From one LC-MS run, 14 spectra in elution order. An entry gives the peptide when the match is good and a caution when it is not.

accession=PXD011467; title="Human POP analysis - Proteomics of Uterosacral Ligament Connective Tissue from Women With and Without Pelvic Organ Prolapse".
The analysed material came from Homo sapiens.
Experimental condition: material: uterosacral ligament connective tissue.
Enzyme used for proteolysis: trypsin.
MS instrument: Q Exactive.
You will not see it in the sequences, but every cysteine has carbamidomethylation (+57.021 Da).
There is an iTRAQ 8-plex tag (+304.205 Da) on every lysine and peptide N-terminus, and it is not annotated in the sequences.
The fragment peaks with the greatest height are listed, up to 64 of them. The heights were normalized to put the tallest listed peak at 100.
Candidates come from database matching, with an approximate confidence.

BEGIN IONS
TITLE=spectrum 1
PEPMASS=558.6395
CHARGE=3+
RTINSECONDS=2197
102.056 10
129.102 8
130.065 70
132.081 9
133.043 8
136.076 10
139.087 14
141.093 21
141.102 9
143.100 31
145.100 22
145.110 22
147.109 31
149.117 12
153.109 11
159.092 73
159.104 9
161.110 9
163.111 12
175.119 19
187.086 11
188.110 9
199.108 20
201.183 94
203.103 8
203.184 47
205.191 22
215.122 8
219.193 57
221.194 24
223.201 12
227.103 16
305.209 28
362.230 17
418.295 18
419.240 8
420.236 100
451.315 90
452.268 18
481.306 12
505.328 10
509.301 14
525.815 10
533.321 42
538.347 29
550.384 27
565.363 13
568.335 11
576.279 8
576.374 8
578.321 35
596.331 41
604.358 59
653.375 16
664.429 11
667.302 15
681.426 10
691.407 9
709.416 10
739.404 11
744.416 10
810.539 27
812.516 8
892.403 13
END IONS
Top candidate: DIAWTEDSK as its M+1 isotope
Confidence: 0.85
Fragment assignments:
451.315,y1
538.347,y2
653.375,y3
420.236,b1
533.321,b2
604.358,b3
505.328,a2
102.056,immonium E
159.092,immonium W
305.209,tag ion

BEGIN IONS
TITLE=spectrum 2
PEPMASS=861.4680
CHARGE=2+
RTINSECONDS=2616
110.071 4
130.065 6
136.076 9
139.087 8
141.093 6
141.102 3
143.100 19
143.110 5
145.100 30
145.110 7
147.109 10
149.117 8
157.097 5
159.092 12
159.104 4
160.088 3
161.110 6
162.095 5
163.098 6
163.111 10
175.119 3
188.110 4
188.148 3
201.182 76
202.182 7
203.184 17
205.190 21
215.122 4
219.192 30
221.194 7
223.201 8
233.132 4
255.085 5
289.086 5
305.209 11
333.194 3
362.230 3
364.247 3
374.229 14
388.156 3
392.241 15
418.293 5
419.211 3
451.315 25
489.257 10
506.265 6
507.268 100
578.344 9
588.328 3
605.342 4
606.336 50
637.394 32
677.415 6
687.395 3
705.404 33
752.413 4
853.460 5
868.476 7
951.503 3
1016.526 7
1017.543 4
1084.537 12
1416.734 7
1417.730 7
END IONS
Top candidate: SDVVYTDWK as its M+1 isotope
Confidence: 0.99
Fragment assignments:
451.315,y1
637.394,y2
752.413,y3
853.460,y4
1016.526,y5
392.241,b1
507.268,b2
606.336,b3
705.404,b4
868.476,b5
1084.537,b7
489.257,b2-H2O
588.328,b3-H2O
687.395,b4-H2O
951.503,b6-H2O
364.247,a1
578.344,a3
136.076,immonium Y
159.092,immonium W
305.209,tag ion

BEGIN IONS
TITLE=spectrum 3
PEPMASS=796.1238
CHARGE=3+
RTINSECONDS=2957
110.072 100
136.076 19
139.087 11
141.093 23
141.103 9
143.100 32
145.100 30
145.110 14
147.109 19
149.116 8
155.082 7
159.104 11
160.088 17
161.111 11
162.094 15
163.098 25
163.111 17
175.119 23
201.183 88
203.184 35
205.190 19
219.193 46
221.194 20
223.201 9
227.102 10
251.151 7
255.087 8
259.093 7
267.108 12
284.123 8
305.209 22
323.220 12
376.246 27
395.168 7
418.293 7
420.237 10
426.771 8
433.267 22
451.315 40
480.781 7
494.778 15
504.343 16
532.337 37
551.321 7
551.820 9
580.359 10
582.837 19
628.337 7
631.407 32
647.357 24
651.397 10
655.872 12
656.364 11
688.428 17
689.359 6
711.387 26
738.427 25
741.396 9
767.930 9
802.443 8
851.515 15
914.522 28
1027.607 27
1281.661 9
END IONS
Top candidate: AGVVGPELHEQLLSAEK as its M+1 isotope
Confidence: 0.99
Fragment assignments:
451.315,y1
580.359,y2
651.397,y3
738.427,y4
851.515,y5
376.246,b1
433.267,b2
532.337,b3
631.407,b4
688.428,b5
914.522,b7
1027.607,b8
582.837,b9++
647.357,b10++
711.387,b11++
767.930,b12++
504.343,a3
284.123,int. GPE
395.168,int. HEQ
110.072,immonium H
305.209,tag ion

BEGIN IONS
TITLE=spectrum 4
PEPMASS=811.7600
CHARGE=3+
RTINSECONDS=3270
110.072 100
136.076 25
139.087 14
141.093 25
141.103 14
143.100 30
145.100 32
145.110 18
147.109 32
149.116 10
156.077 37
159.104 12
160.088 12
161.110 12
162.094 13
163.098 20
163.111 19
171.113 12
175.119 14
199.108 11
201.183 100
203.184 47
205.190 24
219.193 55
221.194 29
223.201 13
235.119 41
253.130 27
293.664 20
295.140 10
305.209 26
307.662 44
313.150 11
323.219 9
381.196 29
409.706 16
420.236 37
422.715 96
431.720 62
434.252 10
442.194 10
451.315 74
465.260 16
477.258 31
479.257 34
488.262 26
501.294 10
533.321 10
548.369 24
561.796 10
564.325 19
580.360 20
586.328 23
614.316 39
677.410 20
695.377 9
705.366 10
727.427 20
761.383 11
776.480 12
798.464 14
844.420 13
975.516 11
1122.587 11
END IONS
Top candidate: DGHFTLFAPTNEAFEK as its M+1 isotope
Confidence: 0.95
Fragment assignments:
451.315,y1
580.360,y2
727.427,y3
798.464,y4
420.236,b1
477.258,b2
614.316,b3
307.662,b3++
761.383,b4
381.196,b4++
431.720,b5++
975.516,b6
488.262,b6++
1122.587,b7
561.796,b7++
844.420,b5-H2O
422.715,b5-H2O++
479.257,b6-H2O++
586.328,a3
171.113,int. PT-CO
199.108,int. PT
295.140,int. PTN-H2O
313.150,int. PTN
442.194,int. PTNE
110.072,immonium H
305.209,tag ion

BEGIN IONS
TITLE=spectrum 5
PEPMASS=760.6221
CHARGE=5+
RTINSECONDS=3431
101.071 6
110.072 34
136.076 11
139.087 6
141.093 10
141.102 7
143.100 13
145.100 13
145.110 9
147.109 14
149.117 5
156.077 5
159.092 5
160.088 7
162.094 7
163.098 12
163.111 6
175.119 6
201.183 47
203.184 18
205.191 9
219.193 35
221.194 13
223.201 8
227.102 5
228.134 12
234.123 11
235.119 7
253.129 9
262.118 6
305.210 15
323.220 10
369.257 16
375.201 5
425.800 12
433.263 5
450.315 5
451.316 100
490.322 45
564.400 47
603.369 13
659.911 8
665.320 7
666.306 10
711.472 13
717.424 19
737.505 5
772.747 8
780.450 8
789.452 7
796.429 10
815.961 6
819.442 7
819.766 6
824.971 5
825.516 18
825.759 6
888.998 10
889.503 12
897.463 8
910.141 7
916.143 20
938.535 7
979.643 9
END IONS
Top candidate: KIEPELDGSAQVTSHDASTNGLINFIK as its M+2 isotope
Confidence: 0.80
Alternatives: KIEPELDGSAQVTSHDASTN(deam)GLINFIK as its M+1 isotope, 0.20
A deamidated peptide is hard to tell from a heavier isotope of the unmodified one.
Fragment assignments (top candidate):
451.316,y1
564.400,y2
711.472,y3
825.516,y4
737.505,b1
369.257,b1++
425.800,b2++
979.643,b3
490.322,b3++
603.369,b5++
659.911,b6++
717.424,b7++
789.452,b9++
824.971,b10++
888.998,b11++
938.535,b12++
772.747,b16+++
796.429,b17+++
916.143,b21+++
780.450,b9-H2O++
815.961,b10-H2O++
227.102,int. EP
228.134,int. QV
234.123,int. NF-CO
262.118,int. NF
375.201,int. INF
101.071,immonium Q
110.072,immonium H
305.210,tag ion
889.503,b11++ iso1

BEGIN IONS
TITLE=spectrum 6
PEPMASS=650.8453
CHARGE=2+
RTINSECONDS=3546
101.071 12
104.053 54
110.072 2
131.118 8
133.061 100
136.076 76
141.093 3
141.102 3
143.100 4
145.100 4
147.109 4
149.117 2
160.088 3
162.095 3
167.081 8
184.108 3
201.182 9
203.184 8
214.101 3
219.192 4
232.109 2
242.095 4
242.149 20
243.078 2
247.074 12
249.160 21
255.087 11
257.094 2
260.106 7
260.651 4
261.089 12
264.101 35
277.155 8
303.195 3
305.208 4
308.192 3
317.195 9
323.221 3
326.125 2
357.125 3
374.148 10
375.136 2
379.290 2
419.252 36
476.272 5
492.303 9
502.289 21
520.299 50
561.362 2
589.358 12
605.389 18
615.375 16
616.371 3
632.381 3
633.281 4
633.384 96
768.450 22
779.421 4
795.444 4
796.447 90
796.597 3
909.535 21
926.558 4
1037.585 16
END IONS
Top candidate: NTLYLQMN
Confidence: 0.99
Peptide ends: one end was not made by the enzyme
Fragment assignments:
133.061,y1
264.101,y2
419.252,b1
520.299,b2
633.384,b3
796.447,b4
909.535,b5
1037.585,b6
247.074,y2-NH3
374.148,y3-H2O
375.136,y3-NH3
502.289,b2-H2O
615.375,b3-H2O
616.371,b3-NH3
779.421,b4-NH3
492.303,a2
605.389,a3
768.450,a4
232.109,int. QM-CO
242.149,int. LQ
249.160,int. LY-CO
260.106,int. QM
277.155,int. LY
101.071,immonium Q
104.053,immonium M
136.076,immonium Y

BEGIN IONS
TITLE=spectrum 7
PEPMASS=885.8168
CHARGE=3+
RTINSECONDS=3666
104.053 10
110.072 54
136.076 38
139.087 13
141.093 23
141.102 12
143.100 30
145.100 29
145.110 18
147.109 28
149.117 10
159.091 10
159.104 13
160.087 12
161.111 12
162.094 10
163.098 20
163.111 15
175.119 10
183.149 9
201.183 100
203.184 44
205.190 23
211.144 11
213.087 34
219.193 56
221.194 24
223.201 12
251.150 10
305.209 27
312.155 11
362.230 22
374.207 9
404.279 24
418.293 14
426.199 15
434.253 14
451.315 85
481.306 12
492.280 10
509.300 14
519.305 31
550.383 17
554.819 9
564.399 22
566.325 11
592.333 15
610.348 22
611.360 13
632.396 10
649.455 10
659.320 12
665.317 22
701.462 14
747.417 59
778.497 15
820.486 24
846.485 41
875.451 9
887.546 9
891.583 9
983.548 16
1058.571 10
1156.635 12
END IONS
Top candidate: VDIDVPDVDVQGPDWHLK
Confidence: 0.65
Alternatives: VDIDVPDVNVQGPDWHLK as its M+1 isotope, 0.25
Different peptides fit this precursor.
Fragment assignments (top candidate):
451.315,y1
564.399,y2
701.462,y3
887.546,y4
1156.635,y7
404.279,b1
519.305,b2
632.396,b3
747.417,b4
846.485,b5
1058.571,b7
312.155,int. DVP
110.072,immonium H
159.091,immonium W
305.209,tag ion

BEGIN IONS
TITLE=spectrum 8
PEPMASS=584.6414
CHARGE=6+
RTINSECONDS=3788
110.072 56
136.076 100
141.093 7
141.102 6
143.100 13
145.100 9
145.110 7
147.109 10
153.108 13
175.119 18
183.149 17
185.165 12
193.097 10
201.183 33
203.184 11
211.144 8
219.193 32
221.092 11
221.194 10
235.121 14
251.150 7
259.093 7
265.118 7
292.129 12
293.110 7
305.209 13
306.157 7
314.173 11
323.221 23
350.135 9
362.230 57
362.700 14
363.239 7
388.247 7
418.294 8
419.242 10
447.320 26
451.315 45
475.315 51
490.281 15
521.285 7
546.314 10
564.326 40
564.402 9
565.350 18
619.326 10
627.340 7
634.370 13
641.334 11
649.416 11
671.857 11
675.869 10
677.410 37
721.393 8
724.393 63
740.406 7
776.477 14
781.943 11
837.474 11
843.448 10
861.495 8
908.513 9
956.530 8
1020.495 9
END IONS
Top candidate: TTGIVLDSGDGVTHNVPIYEGYALPHAIMR as its M+2 isotope
Confidence: 0.80
Alternatives: TTGIVLDSGDGVTHN(deam)VPIYEGYALPHAIMR as its M+1 isotope, 0.10
A deamidated peptide is hard to tell from a heavier isotope of the unmodified one.
Fragment assignments (top candidate):
175.119,y1
306.157,y2
419.242,y3
490.281,y4
627.340,y5
314.173,y5++
724.393,y6
362.700,y6++
837.474,y7
908.513,y8
564.326,b3
677.410,b4
776.477,b5
546.314,b3-H2O
649.416,a4
292.129,int. GYA
350.135,int. YEG
110.072,immonium H
136.076,immonium Y

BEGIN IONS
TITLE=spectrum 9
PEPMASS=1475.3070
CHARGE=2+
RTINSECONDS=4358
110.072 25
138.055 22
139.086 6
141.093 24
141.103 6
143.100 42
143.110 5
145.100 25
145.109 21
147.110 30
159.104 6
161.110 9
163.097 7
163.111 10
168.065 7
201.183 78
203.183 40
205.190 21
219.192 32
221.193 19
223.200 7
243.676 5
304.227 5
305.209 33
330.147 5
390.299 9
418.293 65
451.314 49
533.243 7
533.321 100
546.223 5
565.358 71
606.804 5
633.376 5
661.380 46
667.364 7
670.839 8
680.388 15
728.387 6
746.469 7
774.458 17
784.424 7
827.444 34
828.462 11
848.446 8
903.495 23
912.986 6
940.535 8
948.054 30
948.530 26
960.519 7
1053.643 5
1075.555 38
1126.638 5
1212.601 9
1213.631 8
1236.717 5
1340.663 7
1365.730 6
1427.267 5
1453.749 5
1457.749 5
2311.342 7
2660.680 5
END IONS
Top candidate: IDQLEGDHQLIQEALIFDNK as its M+2 isotope
Confidence: 0.95
Fragment assignments:
451.314,y1
565.358,y2
680.388,y3
827.444,y4
940.535,y5
1053.643,y6
418.293,b1
533.321,b2
661.380,b3
774.458,b4
903.495,b5
960.519,b6
1075.555,b7
1212.601,b8
1340.663,b9
1453.749,b10
390.299,a1
633.376,a3
746.469,a4
110.072,immonium H
305.209,tag ion

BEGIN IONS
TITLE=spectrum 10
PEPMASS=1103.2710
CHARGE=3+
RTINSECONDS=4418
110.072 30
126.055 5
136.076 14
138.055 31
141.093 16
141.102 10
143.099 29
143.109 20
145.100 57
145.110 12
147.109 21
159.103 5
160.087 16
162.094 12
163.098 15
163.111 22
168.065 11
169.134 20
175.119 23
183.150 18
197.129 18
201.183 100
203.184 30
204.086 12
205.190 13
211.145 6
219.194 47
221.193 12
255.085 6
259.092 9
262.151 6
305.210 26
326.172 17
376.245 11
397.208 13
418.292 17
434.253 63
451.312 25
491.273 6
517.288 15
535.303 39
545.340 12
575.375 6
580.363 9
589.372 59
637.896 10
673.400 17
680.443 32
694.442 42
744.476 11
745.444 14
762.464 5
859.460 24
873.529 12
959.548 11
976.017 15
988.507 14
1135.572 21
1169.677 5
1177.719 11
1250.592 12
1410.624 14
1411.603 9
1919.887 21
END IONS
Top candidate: ETPLKPIPVEALCDFEGEQGLISR as its M+1 isotope
Confidence: 0.99
Fragment assignments:
175.119,y1
262.151,y2
545.340,y5
673.400,y6
859.460,y8
988.507,y9
1135.572,y10
1250.592,y11
1410.624,y12
1919.887,y17
434.253,b1
535.303,b2
745.444,b4
1177.719,b5
589.372,b5++
637.896,b6++
694.442,b7++
517.288,b2-H2O
580.363,b5-H2O++
326.172,int. PVE
397.208,int. PVEA
305.210,tag ion

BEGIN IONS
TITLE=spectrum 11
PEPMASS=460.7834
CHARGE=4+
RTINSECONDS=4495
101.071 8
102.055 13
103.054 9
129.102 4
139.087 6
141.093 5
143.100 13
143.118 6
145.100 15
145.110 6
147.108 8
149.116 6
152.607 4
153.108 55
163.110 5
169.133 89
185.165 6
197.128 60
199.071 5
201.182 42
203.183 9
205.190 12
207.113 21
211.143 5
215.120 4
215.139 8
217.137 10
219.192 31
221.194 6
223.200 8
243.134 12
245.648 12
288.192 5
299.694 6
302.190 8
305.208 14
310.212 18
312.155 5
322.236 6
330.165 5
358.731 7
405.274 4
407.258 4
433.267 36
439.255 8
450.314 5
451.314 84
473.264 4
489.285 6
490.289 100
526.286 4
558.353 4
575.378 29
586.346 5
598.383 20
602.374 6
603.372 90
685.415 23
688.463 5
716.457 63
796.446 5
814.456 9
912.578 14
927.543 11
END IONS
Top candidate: QGLLPVLESFK as its M+1 isotope
Confidence: 0.99
Fragment assignments:
451.314,y1
598.383,y2
299.694,y2++
685.415,y3
814.456,y4
927.543,y5
433.267,b1
490.289,b2
603.372,b3
716.457,b4
912.578,b6
796.446,y4-H2O
473.264,b2-NH3
586.346,b3-NH3
405.274,a1
575.378,a3
688.463,a4
169.133,int. PV-CO
197.128,int. PV
211.143,int. LP
215.139,int. LE-CO
243.134,int. LE
310.212,int. LPV
312.155,int. LES-H2O
330.165,int. LES
439.255,int. PVLE
526.286,int. PVLES
101.071,immonium Q
102.055,immonium E
305.208,tag ion

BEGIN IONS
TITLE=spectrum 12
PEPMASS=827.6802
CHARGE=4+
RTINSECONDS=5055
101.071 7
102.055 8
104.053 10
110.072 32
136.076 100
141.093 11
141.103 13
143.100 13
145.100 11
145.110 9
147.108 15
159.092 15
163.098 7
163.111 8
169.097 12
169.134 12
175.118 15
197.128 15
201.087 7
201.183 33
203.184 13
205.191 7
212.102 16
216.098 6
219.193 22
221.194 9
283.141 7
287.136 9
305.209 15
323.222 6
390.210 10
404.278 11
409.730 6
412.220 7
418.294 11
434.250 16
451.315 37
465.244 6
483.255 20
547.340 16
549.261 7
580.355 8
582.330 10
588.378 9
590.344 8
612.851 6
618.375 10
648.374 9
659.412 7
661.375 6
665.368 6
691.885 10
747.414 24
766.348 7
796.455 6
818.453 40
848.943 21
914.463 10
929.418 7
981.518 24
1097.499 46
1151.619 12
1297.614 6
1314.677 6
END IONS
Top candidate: EIAEAYLGYPVTNAVITVPAYFNDSQR as its M+2 isotope
Confidence: 0.95
Fragment assignments:
175.118,y1
390.210,y3
766.348,y6
929.418,y7
1097.499,y9
549.261,y9++
1297.614,y11
434.250,b1
547.340,b2
618.375,b3
747.414,b4
818.453,b5
981.518,b6
1151.619,b8
1314.677,b9
287.136,int. TNA
412.220,int. PVTN
483.255,int. PVTNA
101.071,immonium Q
102.055,immonium E
136.076,immonium Y

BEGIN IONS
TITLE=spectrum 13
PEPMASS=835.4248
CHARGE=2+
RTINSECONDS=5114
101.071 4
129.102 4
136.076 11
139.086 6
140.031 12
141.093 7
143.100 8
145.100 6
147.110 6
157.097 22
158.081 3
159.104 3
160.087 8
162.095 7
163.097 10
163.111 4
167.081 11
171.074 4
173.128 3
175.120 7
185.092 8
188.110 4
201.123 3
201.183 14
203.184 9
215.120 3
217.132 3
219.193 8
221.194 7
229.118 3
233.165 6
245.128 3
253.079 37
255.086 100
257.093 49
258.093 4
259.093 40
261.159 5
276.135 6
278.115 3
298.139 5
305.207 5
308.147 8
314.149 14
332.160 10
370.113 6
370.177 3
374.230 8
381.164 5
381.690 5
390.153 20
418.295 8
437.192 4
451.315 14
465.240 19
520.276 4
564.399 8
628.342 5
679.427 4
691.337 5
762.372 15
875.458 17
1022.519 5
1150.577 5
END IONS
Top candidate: CPEAIFQPSFLG
Confidence: 0.35
Alternatives: CPEALFQPSFLG, 0.35
Mass alone cannot separate the I and L versions.
Fragment assignments (top candidate):
520.276,y5
465.240,b1
691.337,b3
762.372,b4
875.458,b5
1022.519,b6
1150.577,b7
101.071,immonium Q

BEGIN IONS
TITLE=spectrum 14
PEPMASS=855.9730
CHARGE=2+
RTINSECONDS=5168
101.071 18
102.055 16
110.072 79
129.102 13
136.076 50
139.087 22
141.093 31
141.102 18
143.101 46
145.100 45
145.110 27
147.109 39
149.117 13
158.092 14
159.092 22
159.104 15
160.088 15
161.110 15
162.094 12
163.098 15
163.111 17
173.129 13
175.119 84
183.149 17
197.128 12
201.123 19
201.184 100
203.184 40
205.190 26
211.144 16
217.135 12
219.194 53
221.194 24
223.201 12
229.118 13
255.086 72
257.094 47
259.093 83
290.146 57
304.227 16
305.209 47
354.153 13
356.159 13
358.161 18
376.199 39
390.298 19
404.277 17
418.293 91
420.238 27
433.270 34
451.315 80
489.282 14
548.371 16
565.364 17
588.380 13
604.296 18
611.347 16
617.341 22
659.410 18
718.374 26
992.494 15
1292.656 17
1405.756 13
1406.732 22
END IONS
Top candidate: IFAQLDSIIDDR as its M+1 isotope
Confidence: 0.70
Fragment assignments:
175.119,y1
290.146,y2
718.374,y6
1292.656,y11
418.293,b1
565.364,b2
158.092,y1-NH3
390.298,a1
101.071,immonium Q